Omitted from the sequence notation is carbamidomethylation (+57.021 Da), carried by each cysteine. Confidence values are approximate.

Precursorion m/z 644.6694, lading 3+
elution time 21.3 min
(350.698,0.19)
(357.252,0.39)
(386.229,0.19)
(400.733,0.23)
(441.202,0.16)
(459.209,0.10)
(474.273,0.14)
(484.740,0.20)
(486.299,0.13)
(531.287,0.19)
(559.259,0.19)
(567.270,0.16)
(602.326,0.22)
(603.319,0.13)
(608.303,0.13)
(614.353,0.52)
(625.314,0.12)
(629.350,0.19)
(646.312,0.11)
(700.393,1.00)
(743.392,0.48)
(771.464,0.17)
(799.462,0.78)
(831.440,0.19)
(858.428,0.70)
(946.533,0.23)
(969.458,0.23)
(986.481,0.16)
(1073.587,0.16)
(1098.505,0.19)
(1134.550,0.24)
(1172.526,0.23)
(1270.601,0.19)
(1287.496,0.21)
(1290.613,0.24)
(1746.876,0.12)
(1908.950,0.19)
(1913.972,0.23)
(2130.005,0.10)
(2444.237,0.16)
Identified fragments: 357.252 y3, 486.299 y4, 614.353 y6, 743.392 y7, 858.428 y8, 986.481 y9, 567.270 y10^2, 629.350 b6, 700.393 b7, 350.698 b7^2, 799.462 b8, 946.533 b9, 969.458 y9-NH3, 484.740 y9-H2O^2, 608.303 y11-NH3^2, 771.464 a8
Top candidate: ALHHGLAVFQDEGAEPLK
Est. probability: 99%
Formula: C87H134N24O26
Precursor mass error: -1.9 ppm
Bonds covered: 9 of 17
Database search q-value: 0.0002
Measured neutral mass: 1930.986 Da
Peptide ends: one end was not made by the enzyme

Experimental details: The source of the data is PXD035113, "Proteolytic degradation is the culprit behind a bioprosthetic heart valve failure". The analysed material came from Homo sapiens. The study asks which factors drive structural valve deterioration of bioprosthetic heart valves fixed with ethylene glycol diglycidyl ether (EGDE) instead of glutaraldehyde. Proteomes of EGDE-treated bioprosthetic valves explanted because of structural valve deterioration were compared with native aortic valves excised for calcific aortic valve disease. Proteolysis was carried out with trypsin. Tandem mass spectra were obtained on maXis.